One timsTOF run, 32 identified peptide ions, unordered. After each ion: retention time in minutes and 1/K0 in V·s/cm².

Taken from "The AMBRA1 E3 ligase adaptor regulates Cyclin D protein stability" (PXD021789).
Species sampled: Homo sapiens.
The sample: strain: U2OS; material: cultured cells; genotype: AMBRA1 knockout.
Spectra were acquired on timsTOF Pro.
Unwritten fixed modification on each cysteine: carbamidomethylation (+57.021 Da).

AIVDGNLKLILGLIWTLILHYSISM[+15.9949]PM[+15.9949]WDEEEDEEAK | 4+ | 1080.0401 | 47.1 min | 1.169
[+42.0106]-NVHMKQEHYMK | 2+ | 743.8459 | 6.2 min | 1.035
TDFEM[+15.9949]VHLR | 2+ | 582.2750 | 13.3 min | 0.913
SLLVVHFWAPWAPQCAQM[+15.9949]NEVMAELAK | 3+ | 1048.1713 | 35.8 min | 1.079
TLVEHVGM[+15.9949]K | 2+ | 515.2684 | 4.7 min | 0.881
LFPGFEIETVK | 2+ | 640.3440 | 25.8 min | 0.960
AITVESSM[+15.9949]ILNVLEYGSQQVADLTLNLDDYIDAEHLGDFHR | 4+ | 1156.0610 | 46.9 min | 1.218
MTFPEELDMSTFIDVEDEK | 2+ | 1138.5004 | 32.7 min | 1.250
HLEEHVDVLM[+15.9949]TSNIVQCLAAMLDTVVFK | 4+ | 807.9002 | 46.9 min | 1.027
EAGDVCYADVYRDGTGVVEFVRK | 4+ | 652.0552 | 23.1 min | 0.930
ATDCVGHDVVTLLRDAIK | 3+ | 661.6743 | 28.1 min | 0.934
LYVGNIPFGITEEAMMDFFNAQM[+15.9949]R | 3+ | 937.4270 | 43.3 min | 1.129
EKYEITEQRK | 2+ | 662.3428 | 1.0 min | 0.951
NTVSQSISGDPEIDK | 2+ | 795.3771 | 12.6 min | 1.025
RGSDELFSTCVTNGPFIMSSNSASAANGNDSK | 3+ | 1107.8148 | 23.9 min | 1.074
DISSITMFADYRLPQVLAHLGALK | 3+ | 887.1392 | 38.9 min | 1.119
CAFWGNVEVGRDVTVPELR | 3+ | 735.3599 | 26.3 min | 0.995
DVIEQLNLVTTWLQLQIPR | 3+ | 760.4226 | 46.3 min | 0.995
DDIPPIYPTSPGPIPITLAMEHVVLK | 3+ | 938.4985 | 37.4 min | 1.031
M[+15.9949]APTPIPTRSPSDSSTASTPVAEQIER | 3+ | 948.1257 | 17.5 min | 1.027
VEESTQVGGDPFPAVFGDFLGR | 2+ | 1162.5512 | 35.6 min | 1.262
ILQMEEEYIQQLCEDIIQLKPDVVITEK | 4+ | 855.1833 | 40.1 min | 1.029
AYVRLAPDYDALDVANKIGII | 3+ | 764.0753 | 31.6 min | 0.919
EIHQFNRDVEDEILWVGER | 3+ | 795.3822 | 24.5 min | 0.938
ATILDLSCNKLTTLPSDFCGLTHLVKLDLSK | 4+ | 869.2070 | 36.0 min | 1.073
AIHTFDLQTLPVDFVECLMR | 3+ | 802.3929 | 39.9 min | 0.974
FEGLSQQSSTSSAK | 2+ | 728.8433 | 8.5 min | 0.982
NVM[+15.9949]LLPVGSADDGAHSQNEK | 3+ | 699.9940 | 16.3 min | 0.924
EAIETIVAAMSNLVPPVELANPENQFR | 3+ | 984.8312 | 42.3 min | 1.039
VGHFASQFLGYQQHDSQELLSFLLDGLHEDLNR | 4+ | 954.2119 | 38.7 min | 1.141
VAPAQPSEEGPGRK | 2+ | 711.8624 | 1.0 min | 0.998
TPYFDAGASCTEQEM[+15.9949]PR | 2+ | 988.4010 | 14.5 min | 1.128